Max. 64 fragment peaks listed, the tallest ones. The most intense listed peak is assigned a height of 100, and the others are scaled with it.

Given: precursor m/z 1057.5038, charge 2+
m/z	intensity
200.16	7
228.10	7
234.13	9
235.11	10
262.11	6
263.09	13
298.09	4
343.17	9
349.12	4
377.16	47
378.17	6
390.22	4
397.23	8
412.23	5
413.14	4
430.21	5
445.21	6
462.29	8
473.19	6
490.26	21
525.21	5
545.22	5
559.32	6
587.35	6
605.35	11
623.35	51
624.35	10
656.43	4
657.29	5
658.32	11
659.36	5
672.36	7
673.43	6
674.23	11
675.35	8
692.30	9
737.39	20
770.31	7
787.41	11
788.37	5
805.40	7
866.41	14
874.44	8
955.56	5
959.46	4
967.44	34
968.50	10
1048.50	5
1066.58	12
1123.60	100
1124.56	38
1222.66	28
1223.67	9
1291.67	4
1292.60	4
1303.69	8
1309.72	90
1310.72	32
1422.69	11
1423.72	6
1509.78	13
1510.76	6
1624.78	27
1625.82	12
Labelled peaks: y(2) = 234.13; y(3) = 397.23; y(5) = 623.35; y(6) = 737.39; y(7) = 866.41; y(8) = 967.44; y(9) = 1066.58; y(10) = 1123.60; y(11) = 1222.66; y(12) = 1309.72; y(13) = 1422.69; y(14) = 1509.78; y(15) = 1624.78; b(2) = 263.09; b(3) = 377.16; b(4) = 490.26; b(6) = 692.30; b(7) = 805.40; y(12)-H2O = 1291.67; y(12)-NH3 = 1292.60; b(4)-NH3 = 473.19; b(5)-H2O = 587.35; b(6)-H2O = 674.23; b(7)-H2O = 787.41; b(8)-H2O = 874.44; a(2) = 235.11; a(3) = 349.12; a(4) = 462.29; b(5) or y(5)-H2O = 605.35; b(3) isotope = 378.17; y(5) isotope = 624.35; y(8) isotope = 968.50; y(10) isotope = 1124.56; y(11) isotope = 1223.67; y(12) isotope = 1310.72; y(13) isotope = 1423.72; y(14) isotope = 1510.76; y(15) isotope = 1625.82
Peptide: DFNIDSISVGVTENPEYSK
Confidence: firm, 99%
PTMs: none
Calculated monoisotopic mass: 2112.9851 Da
Mass error: +3.7 ppm
Matched intensity: 82%
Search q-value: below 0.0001
From protein: Acetolactate synthase small subunit (Nmar_1071, A9A4I9)
Measured neutral mass: 2112.993 Da

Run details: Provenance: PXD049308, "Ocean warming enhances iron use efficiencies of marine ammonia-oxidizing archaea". Origin (species): Nitrosopumilus maritimus SCM1. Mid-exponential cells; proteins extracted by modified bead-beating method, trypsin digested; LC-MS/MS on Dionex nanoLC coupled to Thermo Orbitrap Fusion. Sample details: strain: SCM1; material: whole cells; medium: trace metal clean medium with 1 mM ammonia. The proteins had been digested by trypsin. Spectra were acquired on Orbitrap Fusion. MS2 resolution: low (0.5 m/z tolerance).